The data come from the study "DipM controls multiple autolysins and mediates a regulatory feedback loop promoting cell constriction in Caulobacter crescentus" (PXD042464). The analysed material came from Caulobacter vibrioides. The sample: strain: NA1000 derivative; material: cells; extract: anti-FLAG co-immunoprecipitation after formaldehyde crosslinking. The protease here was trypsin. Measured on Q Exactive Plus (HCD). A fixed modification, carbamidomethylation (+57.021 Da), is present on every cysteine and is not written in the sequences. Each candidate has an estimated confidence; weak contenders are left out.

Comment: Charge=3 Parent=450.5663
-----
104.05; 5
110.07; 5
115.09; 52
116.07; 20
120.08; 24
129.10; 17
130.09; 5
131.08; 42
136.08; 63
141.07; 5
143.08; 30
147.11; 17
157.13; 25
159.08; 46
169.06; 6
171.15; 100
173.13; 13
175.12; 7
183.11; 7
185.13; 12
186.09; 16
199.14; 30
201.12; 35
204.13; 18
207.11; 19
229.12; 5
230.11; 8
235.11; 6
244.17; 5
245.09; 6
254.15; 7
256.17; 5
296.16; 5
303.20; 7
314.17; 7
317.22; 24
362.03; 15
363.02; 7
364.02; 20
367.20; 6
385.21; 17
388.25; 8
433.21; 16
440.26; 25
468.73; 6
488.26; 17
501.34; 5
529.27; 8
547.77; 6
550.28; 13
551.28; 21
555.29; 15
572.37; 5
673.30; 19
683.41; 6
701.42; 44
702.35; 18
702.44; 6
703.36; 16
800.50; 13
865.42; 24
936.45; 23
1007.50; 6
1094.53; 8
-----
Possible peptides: {"AAISAAYFDHGVK": "confident, 99%"}
PTMs: none
Calculated monoisotopic mass: 1348.6776 Da
Bond coverage: 10 of 12
Fragment assignments: {"immonium H": 110.07, "a2": 115.09, "immonium F": 120.08, "y1-18": 129.10, "y1-17": 130.09, "immonium Y": 136.08, "b2": 143.08, "y1": 147.11, "internal SAA": 230.11, "b3": 256.17, "y3": 303.20, "y7^2+": 433.21, "y4": 440.26, "y8^2+": 468.73, "y10^2+": 547.77, "y5": 555.29, "y6": 702.35, "y7": 865.42, "y8": 936.45, "y9": 1007.50, "y10": 1094.53}
Likely co-fragmented peptide: VVEALALGK, charge 2, m/z 450.28; its peaks: b2 199.14, y2 204.13, y3 317.22, y4 388.25, y5 501.34, y7 701.42